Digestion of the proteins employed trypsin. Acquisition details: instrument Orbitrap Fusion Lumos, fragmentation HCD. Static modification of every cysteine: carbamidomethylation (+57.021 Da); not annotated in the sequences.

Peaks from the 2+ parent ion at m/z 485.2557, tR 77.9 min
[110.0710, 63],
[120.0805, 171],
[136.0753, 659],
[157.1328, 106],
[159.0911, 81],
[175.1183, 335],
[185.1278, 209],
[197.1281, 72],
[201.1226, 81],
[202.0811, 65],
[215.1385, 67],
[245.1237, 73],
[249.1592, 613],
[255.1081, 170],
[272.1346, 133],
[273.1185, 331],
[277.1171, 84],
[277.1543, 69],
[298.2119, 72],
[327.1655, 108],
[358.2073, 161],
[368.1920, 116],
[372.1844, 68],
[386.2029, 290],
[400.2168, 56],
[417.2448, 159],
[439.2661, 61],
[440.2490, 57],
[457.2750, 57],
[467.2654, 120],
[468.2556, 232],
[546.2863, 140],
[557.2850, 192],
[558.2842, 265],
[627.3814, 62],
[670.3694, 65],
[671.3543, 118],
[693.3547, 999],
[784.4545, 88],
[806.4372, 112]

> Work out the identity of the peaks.
175.1183 y1+ +R; 417.2448 y3+ +LE; 546.2863 y4+ +E; 693.3547 y5+ +F; 806.4372 y6+ +I; 277.1543 b2+ +YI; 400.2168 y3-NH3+; 249.1592 a2+; 277.1171 int(FE); 120.0805 imm F; 136.0753 imm Y

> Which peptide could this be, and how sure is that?
YIFELER
Conf.: 99%

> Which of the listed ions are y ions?
y1, y3, y4, y5 and y6.